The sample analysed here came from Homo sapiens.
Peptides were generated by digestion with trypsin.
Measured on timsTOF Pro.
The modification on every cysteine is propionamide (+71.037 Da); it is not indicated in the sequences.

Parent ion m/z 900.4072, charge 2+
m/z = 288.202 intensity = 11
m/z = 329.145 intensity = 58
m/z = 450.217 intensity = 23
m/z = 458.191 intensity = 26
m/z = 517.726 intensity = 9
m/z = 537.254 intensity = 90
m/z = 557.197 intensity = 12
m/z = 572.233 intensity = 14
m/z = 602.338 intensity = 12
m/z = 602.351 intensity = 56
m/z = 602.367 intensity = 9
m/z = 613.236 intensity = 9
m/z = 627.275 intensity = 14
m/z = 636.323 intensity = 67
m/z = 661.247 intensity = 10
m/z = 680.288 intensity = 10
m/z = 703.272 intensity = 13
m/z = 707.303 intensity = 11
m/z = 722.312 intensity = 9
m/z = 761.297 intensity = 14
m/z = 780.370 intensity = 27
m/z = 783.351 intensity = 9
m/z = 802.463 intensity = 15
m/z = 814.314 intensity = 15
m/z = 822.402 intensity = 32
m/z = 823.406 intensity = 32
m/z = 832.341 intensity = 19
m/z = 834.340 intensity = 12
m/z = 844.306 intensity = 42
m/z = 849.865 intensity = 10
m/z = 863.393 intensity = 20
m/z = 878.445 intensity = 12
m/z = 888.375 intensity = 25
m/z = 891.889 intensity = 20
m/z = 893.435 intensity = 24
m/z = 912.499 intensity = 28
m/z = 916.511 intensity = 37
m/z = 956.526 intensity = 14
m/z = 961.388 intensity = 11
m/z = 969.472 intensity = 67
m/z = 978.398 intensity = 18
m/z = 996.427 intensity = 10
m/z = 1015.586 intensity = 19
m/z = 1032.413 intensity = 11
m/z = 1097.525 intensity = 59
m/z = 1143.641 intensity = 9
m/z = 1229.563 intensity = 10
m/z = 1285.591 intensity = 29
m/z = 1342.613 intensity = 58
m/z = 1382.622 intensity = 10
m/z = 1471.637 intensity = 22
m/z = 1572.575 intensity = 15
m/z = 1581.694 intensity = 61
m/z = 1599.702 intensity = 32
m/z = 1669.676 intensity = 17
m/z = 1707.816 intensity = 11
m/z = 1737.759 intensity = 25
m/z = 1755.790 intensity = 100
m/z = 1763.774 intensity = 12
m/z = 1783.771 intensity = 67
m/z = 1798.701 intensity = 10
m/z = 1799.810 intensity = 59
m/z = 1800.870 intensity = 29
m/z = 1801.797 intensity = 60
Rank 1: AEQEGGMQFWVSSESK
Match probability: 0.99
PTMs: none | From protein: CD109 antigen (CD109, Q6YHK3) | Protein's organism: Homo sapiens
Identified fragments: [(329.15, "b3"), (450.22, "y4"), (458.19, "b4"), (537.25, "y5"), (572.23, "b6"), (636.32, "y6"), (703.27, "b7"), (814.31, "b8-NH3"), (822.40, "y7"), (823.41, "y7 13C"), (891.89, "parent-NH3²⁺"), (961.39, "b9-NH3"), (969.47, "y8"), (978.40, "b9"), (1097.53, "y9"), (1285.59, "y11"), (1342.61, "y12"), (1471.64, "y13"), (1581.69, "y14-H2O"), (1599.70, "y14")]